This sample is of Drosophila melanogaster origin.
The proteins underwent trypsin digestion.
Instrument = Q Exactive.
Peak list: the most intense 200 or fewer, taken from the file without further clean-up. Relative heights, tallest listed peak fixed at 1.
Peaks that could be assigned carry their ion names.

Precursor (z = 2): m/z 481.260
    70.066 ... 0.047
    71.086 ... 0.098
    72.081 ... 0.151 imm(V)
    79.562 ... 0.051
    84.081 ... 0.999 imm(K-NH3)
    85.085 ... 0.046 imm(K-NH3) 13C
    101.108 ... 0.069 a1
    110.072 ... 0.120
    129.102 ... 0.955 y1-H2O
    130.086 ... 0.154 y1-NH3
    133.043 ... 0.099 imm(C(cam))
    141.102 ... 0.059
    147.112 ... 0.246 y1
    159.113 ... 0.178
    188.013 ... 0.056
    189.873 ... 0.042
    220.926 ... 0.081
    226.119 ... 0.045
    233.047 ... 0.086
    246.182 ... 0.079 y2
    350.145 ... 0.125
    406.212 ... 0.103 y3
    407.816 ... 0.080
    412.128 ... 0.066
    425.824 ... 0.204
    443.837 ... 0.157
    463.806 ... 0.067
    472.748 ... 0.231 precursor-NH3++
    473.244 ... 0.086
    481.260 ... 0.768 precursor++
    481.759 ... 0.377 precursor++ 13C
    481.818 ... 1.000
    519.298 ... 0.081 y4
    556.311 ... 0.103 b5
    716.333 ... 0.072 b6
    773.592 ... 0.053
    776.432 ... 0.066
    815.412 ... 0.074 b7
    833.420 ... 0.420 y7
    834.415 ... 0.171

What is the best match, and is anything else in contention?
KGQEIC[Carbamidomethyl]VK
Posterior probability: 0.99

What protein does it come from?
Eukaryotic translation initiation factor 5B (eIF5B, Q9NJH7), residues 1077 to 1084; number of other genes with the same peptide: 2.

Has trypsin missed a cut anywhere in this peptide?
Missed cleavage count: 1; located after K1.

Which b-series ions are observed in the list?
b5, b6 and b7.

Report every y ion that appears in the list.
y1, y2, y3, y4 and y7.